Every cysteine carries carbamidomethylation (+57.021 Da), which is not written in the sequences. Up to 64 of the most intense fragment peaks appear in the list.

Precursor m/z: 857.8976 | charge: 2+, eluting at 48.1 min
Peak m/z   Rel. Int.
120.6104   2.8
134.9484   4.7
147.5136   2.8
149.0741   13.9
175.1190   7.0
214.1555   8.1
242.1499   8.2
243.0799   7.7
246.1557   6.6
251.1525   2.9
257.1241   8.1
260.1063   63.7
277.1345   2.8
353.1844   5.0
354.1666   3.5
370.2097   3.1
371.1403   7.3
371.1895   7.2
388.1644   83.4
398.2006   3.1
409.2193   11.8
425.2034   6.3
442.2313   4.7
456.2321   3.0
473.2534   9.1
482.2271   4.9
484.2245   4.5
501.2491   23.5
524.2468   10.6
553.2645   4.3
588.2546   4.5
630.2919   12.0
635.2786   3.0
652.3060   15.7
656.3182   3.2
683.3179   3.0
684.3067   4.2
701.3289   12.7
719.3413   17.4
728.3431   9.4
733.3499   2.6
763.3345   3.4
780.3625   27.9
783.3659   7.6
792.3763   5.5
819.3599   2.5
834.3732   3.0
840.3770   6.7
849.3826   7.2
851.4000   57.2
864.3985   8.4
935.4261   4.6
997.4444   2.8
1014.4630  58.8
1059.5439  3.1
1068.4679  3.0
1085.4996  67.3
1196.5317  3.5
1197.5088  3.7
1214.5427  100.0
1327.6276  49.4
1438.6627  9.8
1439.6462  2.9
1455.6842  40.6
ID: MQQIEAYAQQDYAR, probability 99%
Molecular formula: C73H111N21O25S | Calculated mass: 1713.7781 Da | Error: +1.5 ppm | From protein: Pre-mRNA-splicing factor cdc5 (cdc5, P39964) | Observed mass: 1713.781 Da | Order taken from the database: none
Matched peaks: y1+ 175.1190; int QI-CO 214.1555; int QI 242.1499; b2-NH3+ 243.0799; y2+ 246.1557; int QQ 257.1241; b2+ 260.1063; int QIE-H2O 353.1844; int QQI 370.2097; b3-NH3+ 371.1403; int QIE 371.1895; b3+ 388.1644; y3+ 409.2193; int QIEA 442.2313; a4+ 473.2534; b4-NH3+ 484.2245; b4+ 501.2491; y4+ 524.2468; b5+ 630.2919; y5-NH3+ 635.2786; y5+ 652.3060; b6-H2O+ 683.3179; b6-NH3+ 684.3067; b6+ 701.3289; y12-H2O++ 719.3413; y12++ 728.3431; y6-NH3+ 763.3345; y6+ 780.3625; y13-H2O++ 783.3659; y13++ 792.3763; y7-NH3+ 834.3732; precursor-NH3++ 849.3826; y7+ 851.4000; b7+ 864.3985; b8+ 935.4261; y8-NH3+ 997.4444; y8+ 1014.4630; y9-NH3+ 1068.4679; y9+ 1085.4996; y10-H2O+ 1196.5317; y10-NH3+ 1197.5088; y10+ 1214.5427; y11+ 1327.6276; y12-NH3+ 1438.6627; y12+ 1455.6842

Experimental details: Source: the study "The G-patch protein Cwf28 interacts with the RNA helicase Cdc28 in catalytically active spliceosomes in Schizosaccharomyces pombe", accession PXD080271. The sample was obtained from Schizosaccharomyces pombe. The study asks which proteins associate with the essential fission yeast G-patch protein Cwf28, to place it within the spliceosome. Native Cwf28-containing complexes were isolated by tandem affinity purification from a TAP-tagged strain and identified by LC-MS/MS. Two biological replicates were each measured in technical duplicate, with no control pulldown. Sample conditions: strain: h- cwf28-TAP::KanMX4; genotype: Cwf28 C-terminally TAP-tagged; material: tandem affinity purification eluate from cells; treatment: bait: Cwf28-TAP; medium: YE + 5S, 32 °C; extract: tandem affinity purification, tryptic digest. The digesting enzyme was trypsin. The spectra come from LTQ Orbitrap Elite, and fragmentation was by HCD.